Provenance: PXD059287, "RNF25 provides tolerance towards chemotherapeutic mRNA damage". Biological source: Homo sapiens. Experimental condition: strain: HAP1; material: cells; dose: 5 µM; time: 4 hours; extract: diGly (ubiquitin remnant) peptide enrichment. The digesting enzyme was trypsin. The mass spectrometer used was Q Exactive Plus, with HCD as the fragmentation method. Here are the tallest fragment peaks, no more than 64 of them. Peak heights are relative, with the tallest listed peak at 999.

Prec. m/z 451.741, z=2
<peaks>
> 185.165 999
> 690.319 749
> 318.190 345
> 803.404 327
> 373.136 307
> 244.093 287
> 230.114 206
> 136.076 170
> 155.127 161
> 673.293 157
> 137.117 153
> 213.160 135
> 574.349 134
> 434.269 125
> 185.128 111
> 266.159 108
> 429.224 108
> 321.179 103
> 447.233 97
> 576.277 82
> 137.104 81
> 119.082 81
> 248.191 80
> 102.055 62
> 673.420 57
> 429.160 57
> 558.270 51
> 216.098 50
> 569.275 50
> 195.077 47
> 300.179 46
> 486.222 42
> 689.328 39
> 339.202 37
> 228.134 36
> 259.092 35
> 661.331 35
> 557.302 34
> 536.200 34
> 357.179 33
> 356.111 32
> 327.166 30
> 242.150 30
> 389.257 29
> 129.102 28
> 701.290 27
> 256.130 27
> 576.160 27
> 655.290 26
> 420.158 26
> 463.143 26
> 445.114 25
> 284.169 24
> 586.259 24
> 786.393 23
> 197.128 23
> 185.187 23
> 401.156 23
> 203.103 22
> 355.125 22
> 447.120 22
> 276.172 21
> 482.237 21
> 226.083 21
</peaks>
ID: VINEEYK[Label:13C(6)15N(2)]
How sure: secure, 99%
Calculated monoisotopic mass: 901.4636 Da | Cleavages seen: 6 of 6 | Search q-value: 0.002 | Order taken from the database: none
Identified fragments:
102.06  E immonium
136.08  Y immonium
137.12  y1-H2O
155.13  y1
185.17  a2
213.16  b2
216.10  internal NE-CO
226.08  internal NE-H2O
228.13  internal IN
244.09  internal NE
259.09  internal EE
300.18  y2-H2O
318.19  y2
355.13  internal NEE-H2O
357.18  internal INE
373.14  internal NEE
429.22  y3-H2O
447.23  y3
486.22  internal INEE
536.20  internal NEEY
558.27  y4-H2O
576.28  y4
673.29  y5-NH3
690.32  y5
803.40  y6